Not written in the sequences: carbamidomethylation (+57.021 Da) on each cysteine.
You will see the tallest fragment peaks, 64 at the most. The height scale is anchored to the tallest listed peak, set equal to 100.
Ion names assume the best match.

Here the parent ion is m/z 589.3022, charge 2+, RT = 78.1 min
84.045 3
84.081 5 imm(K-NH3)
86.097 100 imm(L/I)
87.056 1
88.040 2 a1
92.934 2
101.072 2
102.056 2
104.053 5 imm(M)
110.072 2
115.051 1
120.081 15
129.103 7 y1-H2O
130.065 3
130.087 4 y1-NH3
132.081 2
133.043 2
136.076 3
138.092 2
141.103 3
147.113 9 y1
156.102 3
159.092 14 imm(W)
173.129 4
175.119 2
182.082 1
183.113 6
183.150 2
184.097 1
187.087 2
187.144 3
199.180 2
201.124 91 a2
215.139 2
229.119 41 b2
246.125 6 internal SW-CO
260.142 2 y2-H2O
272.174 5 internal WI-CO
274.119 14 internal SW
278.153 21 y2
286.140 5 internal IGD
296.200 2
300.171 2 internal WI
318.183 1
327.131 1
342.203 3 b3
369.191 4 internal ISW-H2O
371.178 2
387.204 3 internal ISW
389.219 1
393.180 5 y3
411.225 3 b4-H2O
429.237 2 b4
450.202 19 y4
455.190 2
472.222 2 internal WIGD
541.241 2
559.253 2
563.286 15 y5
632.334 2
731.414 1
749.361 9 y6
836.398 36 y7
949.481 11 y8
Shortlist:
1. DLISWIGDMK [99%]
Chemical formula: C53H84N12O16S
Calculated monoisotopic mass: 1176.5849 Da
Precursor error: +4.2 ppm
Bond coverage: 8 of 9
Observed mass: 1176.590 Da

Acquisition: The digest was prepared with trypsin. Fragmented using HCD.